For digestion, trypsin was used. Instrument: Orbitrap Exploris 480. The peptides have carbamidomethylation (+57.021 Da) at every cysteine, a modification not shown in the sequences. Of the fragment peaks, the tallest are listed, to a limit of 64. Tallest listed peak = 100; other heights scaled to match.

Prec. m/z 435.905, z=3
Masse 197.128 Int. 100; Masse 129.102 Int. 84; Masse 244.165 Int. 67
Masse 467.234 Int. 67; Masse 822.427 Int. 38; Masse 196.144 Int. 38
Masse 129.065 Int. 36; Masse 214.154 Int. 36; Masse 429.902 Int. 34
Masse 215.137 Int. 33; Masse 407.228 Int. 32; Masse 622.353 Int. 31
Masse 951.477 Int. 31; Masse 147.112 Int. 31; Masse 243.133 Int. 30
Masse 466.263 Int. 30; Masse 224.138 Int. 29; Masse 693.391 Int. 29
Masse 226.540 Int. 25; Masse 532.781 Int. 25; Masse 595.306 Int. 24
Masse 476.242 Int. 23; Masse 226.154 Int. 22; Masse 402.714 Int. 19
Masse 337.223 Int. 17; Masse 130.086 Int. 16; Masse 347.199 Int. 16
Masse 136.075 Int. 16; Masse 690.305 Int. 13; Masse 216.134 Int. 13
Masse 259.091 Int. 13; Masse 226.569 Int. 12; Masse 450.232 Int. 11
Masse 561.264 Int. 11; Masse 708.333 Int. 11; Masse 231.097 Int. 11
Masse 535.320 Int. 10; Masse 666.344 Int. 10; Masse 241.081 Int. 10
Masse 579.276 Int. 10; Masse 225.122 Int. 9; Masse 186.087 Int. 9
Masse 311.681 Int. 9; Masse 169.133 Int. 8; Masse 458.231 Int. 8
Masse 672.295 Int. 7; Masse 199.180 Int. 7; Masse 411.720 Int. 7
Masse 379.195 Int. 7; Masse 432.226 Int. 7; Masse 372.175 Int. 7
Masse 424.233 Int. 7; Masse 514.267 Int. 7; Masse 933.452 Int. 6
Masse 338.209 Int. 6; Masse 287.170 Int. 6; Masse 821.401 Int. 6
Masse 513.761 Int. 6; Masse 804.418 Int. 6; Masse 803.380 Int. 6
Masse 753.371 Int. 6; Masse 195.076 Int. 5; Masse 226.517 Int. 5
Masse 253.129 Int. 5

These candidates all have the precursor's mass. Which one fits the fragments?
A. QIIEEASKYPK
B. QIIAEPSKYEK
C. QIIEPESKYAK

The answer is A. The number of matched b and y ions is 13 for A, 4 for B and 6 for C.

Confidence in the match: 99%
Annotated peaks: 129.102: y1-H2O; 130.086: y1-NH3; 136.075: immonium Y; 147.112: y1; 214.154: a2; 215.137: int IE-CO; 216.134: int SK; 224.138: b2-H2O; 225.122: b2-NH3; 226.154: y2-H2O; 231.097: int EE-CO; 241.081: int EE-H2O; 243.133: int IE; 244.165: y2; 259.091: int EE; 287.170: int ASK; 311.681: y5^2; 337.223: b3-H2O; 338.209: b3-NH3; 347.199: y6^2; 372.175: int IEE; 379.195: int SKY; 402.714: y7-H2O^2; 407.228: y3; 411.720: y7^2; 429.902: p-H2O^3; 450.232: int ASKY; 466.263: b4-H2O; 467.234: y8-H2O^2; 476.242: y8^2; 532.781: y9^2; 535.320: y4; 595.306: b5-H2O; 622.353: y5; 666.344: b6-H2O; 693.391: y6; 753.371: b7-H2O; 804.418: y7-H2O; 822.427: y7; 951.477: y8